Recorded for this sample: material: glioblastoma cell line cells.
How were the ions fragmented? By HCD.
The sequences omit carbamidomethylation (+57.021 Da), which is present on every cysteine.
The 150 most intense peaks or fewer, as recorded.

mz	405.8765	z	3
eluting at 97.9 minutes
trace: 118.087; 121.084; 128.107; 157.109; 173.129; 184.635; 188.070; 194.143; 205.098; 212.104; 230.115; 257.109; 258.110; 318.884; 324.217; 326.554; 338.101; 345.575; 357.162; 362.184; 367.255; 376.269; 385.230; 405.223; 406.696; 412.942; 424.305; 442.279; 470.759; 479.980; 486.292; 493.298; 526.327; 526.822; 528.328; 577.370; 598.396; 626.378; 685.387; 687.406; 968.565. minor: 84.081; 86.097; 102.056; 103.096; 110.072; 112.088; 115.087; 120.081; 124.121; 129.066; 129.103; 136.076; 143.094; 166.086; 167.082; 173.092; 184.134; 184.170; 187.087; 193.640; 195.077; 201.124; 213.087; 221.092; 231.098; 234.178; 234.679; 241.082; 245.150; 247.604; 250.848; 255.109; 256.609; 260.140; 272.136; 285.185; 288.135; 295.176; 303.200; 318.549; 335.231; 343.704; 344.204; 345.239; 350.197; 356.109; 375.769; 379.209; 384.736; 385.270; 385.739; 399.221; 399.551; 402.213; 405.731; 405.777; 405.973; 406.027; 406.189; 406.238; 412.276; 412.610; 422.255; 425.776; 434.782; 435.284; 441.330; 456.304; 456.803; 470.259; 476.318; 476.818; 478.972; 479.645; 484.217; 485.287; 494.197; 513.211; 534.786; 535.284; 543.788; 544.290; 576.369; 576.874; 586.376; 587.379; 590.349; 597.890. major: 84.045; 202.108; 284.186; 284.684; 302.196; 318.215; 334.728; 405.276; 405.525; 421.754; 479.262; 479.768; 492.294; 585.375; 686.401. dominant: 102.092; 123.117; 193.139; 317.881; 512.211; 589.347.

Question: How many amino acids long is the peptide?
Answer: Number of residues: 10.

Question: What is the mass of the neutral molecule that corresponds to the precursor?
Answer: 1214.608 Da, which is the difference m/z − 1.00728 multiplied by 3.

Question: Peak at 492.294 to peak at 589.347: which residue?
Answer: With a residue mass of 97.053, proline (P) matches the gap of 97.053.

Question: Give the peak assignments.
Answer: 84.045 = imm E-18, 86.097 = imm L/I, 102.056 = a1, 112.088 = imm R-17, 120.081 = imm F, 121.084 = imm F isotope, 166.086 = y1, 205.098 = y2-18, 231.098 = a2, 241.082 = b2-18, 256.609 = b4-18(2+), 257.109 = b4-18(2+) isotope, 295.176 = y5(2+), 343.704 = y6(2+), 344.204 = y6(2+) isotope, 356.109 = b3-18, 362.184 = y3-17, 379.209 = y3, 421.754 = y7(2+), 422.255 = y7(2+) isotope, 470.259 = y8-18(2+), 470.759 = y8-18(2+) isotope, 479.262 = y8(2+), 479.768 = y8(2+) isotope, 492.294 = y4, 493.298 = y4 isotope, 512.211 = b4-18, 513.211 = b4-18 isotope, 534.786 = y9-18(2+), 535.284 = y9-18(2+) isotope, 543.788 = y9(2+), 544.290 = y9(2+) isotope, 589.347 = y5, 590.349 = y5 isotope, 686.401 = y6, 687.406 = y6 isotope

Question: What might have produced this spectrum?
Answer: EEDRPPLRGF
Reliability: 99%